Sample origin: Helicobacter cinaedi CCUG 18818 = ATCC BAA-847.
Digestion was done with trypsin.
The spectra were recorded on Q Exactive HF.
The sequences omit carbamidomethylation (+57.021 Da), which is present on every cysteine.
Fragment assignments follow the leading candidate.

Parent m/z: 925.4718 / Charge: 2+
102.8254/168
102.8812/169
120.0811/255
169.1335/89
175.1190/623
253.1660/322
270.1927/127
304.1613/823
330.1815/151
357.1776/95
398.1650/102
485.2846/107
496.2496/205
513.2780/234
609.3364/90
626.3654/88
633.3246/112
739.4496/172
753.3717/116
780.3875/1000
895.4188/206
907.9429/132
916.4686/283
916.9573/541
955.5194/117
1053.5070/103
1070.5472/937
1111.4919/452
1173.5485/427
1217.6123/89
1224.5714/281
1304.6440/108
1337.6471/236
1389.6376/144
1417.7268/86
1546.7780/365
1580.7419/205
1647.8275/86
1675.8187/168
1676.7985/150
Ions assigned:
175.1190: y1 +R
304.1613: y2 +E
633.3246: y5 +SLE
780.3875: y6 +F
895.4188: y7 +D
1111.4919: y9 +SE
1224.5714: y10 +L
1337.6471: y11 +L
1580.7419: y13 +NE
270.1927: b2 +LR
513.2780: b4 +NE
626.3654: b5 +L
739.4496: b6 +L
955.5194: b8 +SE
1070.5472: b9 +D
1217.6123: b10 +F
1304.6440: b11 +S
1417.7268: b12 +L
1546.7780: b13 +E
1675.8187: b14 +E
253.1660: b2-17
496.2496: b4-17
609.3364: b5-17
485.2846: a4
1647.8275: a14
916.4686: precursor-18(2+)
916.9573: precursor-17(2+)
357.1776: int. NEL
120.0811: imm. F
Potential peptides:
1. LRNELLSEDFSLEER - 99%
Mods: none
Formula: C79H128N22O29
Monoisotopic mass: 1848.9218 Da
Bonds covered: 11 of 14